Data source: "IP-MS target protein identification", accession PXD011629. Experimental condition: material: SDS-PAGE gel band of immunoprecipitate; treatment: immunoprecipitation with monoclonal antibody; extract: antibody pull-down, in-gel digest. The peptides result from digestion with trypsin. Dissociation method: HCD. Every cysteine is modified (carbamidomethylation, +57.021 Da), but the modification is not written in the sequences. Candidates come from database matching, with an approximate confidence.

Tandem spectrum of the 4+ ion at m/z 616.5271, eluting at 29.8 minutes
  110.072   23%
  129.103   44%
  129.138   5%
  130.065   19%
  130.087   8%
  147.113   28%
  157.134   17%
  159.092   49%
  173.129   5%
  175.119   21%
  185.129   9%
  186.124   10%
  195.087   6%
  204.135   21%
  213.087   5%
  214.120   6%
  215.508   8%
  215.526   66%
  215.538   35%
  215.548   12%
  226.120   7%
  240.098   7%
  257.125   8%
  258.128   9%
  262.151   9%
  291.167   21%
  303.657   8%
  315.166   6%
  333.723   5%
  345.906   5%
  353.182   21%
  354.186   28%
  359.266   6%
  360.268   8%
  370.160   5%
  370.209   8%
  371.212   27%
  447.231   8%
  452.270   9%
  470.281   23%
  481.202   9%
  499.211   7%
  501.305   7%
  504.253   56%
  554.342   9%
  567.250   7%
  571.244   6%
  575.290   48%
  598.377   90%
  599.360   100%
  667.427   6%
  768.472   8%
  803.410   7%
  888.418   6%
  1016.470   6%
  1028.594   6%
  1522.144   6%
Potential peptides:
* HGKEDPDNM[Oxidation]PHVGGNTWAGGTGGR (high, 90%)
Calculated monoisotopic mass: 2462.0782 Da | Mass error: +0.5 ppm | Share of listed intensity explained: 23% | Bonds covered: 6 of 23 | Source protein: von Willebrand factor A domain-containing protein 8 (VWA8, A3KMH1) | Position in protein: 1553-1576 | Organism: Homo sapiens | Neutral mass: 2462.079 Da | Order taken from the database: H1-G2, K3-D5, P6-W17, G20-G23
Labelled peaks: 110.072 = immonium H, 159.092 = immonium W, 175.119 = y1, 195.087 = b2, 214.120 = VGG internal, 315.166 = GKE internal, 447.231 = y5, 504.253 = y6, 567.250 = b5, 575.290 = y7